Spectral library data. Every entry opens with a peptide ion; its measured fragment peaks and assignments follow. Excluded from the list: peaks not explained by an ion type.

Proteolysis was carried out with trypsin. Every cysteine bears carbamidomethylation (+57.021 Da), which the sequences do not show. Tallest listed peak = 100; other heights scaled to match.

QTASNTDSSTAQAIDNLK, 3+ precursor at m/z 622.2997
101.073 28 a1+
147.115 33 y1+
202.082 27 internal SN
212.105 44 b2-H2O+
230.075 49 internal DN
230.113 27 b2+
260.199 59 y2+
283.141 25 b3-H2O+
370.170 28 b4-H2O+
374.241 49 y3+
388.184 26 b4+
484.212 41 b5-H2O+
489.264 84 y4+
586.249 34 b6-NH3+
602.341 49 y5+
673.375 100 y6+
700.289 44 b7-H2O+
784.422 71 y7-NH3+
801.433 45 y7+
Certainty: near certain

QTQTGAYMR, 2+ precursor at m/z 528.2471
101.071 8 a1+
212.101 10 b2-H2O+
213.083 8 b2-NH3+
230.110 12 b2+
287.132 10 internal QTG
306.156 16 y2+
341.145 12 b3-NH3+
469.227 18 y3+
540.266 10 y4+
597.277 100 y5+
680.308 7 y6-H2O+
698.327 81 y6+
808.379 11 y7-H2O+
809.347 17 y7-NH3+
826.400 34 y7+
927.420 12 y8+
Certainty: near certain